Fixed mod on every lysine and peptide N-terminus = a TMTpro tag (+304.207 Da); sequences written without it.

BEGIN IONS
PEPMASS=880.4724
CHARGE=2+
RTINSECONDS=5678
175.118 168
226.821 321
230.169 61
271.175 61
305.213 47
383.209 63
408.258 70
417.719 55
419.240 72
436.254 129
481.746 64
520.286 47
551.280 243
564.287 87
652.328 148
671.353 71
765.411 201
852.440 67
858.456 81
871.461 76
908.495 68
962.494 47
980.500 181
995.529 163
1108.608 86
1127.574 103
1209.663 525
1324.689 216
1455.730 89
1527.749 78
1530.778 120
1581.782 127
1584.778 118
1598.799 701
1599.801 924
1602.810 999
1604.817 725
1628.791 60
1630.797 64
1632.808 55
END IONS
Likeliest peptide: MDTISQFLTMIR (confident)
PTMs: only the fixed ones
Elemental formula: C71[13C]7H131N17[15N]2O22S2
Monoisotopic mass: 1758.9333 Da
Error: -1.7 ppm
Intensity explained: 36%
Cleavages seen: 10 of 11
Source protein: Small ribosomal subunit protein uS8 (rpsH, Q6MJ26)
Organism: Bdellovibrio bacteriovorus
Measured neutral mass: 1758.930 Da
Order not fixed by the main ion series: M10-I11
Fragment matches:
y10+	1209.663
b2+	551.280
y11+	1324.689
b4+	765.411
b6+	980.500
y1+	175.118
y8+	995.529
b3+	652.328
b1+	436.254
b7+	1127.574
y9+	1108.608
prec-H2O++	871.461
y3+	419.240
a1+	408.258
y7+	908.495
b5+	852.440
y2-NH3+	271.175
y4+	520.286
cleaved tag	305.213
b6-H2O+	962.494

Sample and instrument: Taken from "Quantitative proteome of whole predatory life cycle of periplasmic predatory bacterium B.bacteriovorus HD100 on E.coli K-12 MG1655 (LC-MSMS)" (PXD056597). The sample comes from Bdellovibrio bacteriovorus HD100. Recorded for this sample: strain: HD100 and K-12 MG1655; material: cell pellet; genotype: wild type; medium: Ca/HEPES buffer. The proteins underwent trypsin digestion. The instrument was Orbitrap Fusion Lumos.